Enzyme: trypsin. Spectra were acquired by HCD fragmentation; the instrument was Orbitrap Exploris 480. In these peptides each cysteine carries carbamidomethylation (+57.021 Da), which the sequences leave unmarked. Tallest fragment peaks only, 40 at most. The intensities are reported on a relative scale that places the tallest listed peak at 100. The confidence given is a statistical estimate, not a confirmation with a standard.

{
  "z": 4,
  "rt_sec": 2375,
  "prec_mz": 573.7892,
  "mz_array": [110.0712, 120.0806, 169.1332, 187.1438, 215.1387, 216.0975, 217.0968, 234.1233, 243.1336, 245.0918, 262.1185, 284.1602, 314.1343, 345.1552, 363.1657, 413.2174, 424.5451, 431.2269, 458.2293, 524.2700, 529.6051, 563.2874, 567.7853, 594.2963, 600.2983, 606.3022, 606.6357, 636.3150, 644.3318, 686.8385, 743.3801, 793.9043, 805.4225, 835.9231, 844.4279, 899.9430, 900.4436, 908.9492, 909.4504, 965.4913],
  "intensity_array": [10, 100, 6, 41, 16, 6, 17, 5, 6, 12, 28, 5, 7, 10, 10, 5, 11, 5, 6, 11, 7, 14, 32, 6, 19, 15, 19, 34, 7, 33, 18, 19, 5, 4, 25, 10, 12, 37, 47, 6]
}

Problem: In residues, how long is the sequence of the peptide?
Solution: The peptide has 21 residues.

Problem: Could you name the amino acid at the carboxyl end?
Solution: The residue is arginine (R).

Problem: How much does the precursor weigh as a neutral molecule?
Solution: 2291.128 Da = 4 × (m/z − 1.00728).

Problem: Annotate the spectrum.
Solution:
* 120.0806 = imm. F
* 909.4504 = y17++ isotope
* 187.1438 = TI-CO internal
* 908.9492 = y17++
* 636.3150 = y12++
* 686.8385 = y13++
* 567.7853 = y11++
* 262.1185 = b2
* 844.4279 = y16++
* 793.9043 = y15++
* 606.6357 = y17+++ isotope
* 743.3801 = y14++
* 215.1387 = TI internal
* 606.3022 = y17+++
* 563.2874 = y16+++
* 900.4436 = y17-NH3++
* 245.0918 = b2-NH3
* 424.5451 = y12+++
* 524.2700 = y10++
* 110.0712 = imm. H
* 363.1657 = b3
* 345.1552 = b3-H2O
* 899.9430 = y17-H2O++
* 529.6051 = y15+++
* 965.4913 = y18++
* 458.2293 = y13+++
* 216.0975 = NT internal
* 243.1336 = IE internal
* 234.1233 = a2

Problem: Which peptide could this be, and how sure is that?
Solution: FNTIETTLTHSSGPASYGRPR
ID confidence: 99%

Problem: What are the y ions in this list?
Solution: y10, y11, y12, y13, y14, y15, y16, y17 and y18.

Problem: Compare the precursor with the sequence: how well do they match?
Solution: The error is -0.8 ppm, given a calculated m/z of 573.7896.